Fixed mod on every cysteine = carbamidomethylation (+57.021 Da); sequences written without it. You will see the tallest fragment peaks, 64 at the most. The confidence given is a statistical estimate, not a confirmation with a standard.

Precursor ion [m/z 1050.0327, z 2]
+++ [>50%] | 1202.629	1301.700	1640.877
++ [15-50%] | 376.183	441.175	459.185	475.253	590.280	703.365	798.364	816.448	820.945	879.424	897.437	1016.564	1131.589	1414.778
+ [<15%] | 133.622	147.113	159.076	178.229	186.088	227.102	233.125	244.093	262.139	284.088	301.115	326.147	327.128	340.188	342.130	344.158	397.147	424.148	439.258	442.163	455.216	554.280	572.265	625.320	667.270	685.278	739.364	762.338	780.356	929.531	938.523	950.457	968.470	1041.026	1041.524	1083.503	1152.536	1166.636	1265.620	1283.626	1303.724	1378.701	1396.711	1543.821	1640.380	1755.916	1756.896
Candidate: GTGQDPELVADSILIDVNDK, confident
Modified residues: none | Formula: C89H147N23O35 | Monoisotopic mass: 2098.0430 Da | Share of listed intensity explained: 91% | Bond coverage: 17 of 19 | Neutral mass: 2098.051 Da | Order taken from the database: G1-T2, G3-Q4
Peak labels: 147.113 -> y1; 262.139 -> y2; 376.183 -> y3; 475.253 -> y4; 590.280 -> y5; 703.365 -> y6; 816.448 -> y7; 929.531 -> y8; 1016.564 -> y9; 1131.589 -> y10; 1202.629 -> y11; 1301.700 -> y12; 1414.778 -> y13; 1543.821 -> y14; 1640.877 -> y15; 820.945 -> y15^2; 1755.916 -> y16; 159.076 -> b2; 344.158 -> b4; 459.185 -> b5; 685.278 -> b7; 798.364 -> b8; 897.437 -> b9; 968.470 -> b10; 1083.503 -> b11; 1283.626 -> b13; 1396.711 -> b14; 572.265 -> y5-H2O; 326.147 -> b4-H2O; 327.128 -> b4-NH3; 441.175 -> b5-H2O; 442.163 -> b5-NH3; 667.270 -> b7-H2O; 780.356 -> b8-H2O; 879.424 -> b9-H2O; 950.457 -> b10-H2O; 1265.620 -> b13-H2O; 1378.701 -> b14-H2O; 1041.026 -> parent-H2O^2; 1041.524 -> parent-NH3^2; 186.088 -> internal GQ; 227.102 -> internal PE; 244.093 -> internal QD; 301.115 -> internal GQD; 340.188 -> internal PEL; 342.130 -> internal DPE; 439.258 -> internal PELV; 455.216 -> internal DPEL; 625.320 -> internal PELVAD

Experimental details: The digestion used trypsin. Data were collected with HCD fragmentation on Orbitrap Fusion Lumos.